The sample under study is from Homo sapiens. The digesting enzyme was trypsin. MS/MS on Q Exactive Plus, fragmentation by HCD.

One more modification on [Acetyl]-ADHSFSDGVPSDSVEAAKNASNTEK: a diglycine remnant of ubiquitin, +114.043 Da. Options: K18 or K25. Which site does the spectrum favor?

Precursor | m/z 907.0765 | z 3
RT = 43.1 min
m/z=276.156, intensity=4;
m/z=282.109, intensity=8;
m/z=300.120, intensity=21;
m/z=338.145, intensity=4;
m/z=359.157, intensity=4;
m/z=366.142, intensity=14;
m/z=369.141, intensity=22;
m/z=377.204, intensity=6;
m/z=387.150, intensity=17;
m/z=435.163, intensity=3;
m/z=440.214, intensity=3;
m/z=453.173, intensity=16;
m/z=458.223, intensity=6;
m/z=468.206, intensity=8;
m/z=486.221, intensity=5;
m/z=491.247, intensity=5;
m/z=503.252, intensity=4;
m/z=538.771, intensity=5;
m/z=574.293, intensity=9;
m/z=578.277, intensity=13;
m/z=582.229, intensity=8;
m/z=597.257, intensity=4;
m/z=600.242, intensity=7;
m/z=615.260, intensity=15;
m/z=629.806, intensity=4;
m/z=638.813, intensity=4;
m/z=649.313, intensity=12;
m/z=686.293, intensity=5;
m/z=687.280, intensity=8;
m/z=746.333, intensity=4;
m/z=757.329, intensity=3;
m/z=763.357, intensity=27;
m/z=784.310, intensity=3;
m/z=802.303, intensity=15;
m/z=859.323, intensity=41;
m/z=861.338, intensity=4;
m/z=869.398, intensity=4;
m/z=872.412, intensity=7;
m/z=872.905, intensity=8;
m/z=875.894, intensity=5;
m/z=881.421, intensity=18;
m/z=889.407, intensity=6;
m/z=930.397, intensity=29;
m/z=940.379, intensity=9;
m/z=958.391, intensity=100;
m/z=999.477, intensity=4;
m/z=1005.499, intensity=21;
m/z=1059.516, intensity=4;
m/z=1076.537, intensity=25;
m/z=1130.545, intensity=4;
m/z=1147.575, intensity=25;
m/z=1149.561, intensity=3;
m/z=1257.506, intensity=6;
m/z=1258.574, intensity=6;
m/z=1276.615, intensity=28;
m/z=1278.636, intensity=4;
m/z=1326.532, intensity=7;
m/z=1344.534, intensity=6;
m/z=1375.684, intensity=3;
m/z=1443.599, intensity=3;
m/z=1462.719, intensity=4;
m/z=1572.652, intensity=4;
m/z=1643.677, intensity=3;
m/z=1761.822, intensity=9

Position of the modification: K18. Written out: [Acetyl]-ADHSFSDGVPSDSVEAAK[GG]NASNTEK. Ion evidence (y3 at 377.204, y5 at 578.277 and y6 at 649.313) fits K18, not K25.

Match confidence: very high
Fragment assignments: 276.156 y2, 282.109 internal-PSD-18, 300.120 internal-PSD, 338.145 a3, 359.157 internal-SDGV, 366.142 b3, 377.204 y3, 387.150 internal-PSDS, 435.163 b4-18, 453.173 b4, 486.221 internal-PSDSV, 491.247 y4, 503.252 y8(2+), 538.771 y9(2+), 574.293 y10(2+), 578.277 y5, 582.229 b5-18, 600.242 b5, 615.260 internal-PSDSVE, 629.806 y11-18(2+), 638.813 y11(2+), 649.313 y6, 687.280 b6, 746.333 y7-17, 763.357 y7, 802.303 b7, 859.323 b8, 869.398 y24(3+), 872.412 y16-18(2+), 872.905 y16-17(2+), 881.421 y16(2+), 930.397 a9, 940.379 b9-18, 958.391 b9, 1005.499 y8, 1059.516 y9-17, 1076.537 y9, 1130.545 y10-17, 1147.575 y10, 1257.506 b12, 1276.615 y11, 1326.532 b13-18, 1344.534 b13, 1375.684 y12, 1443.599 b14, 1462.719 y13, 1572.652 b15, 1643.677 b16, 1761.822 y16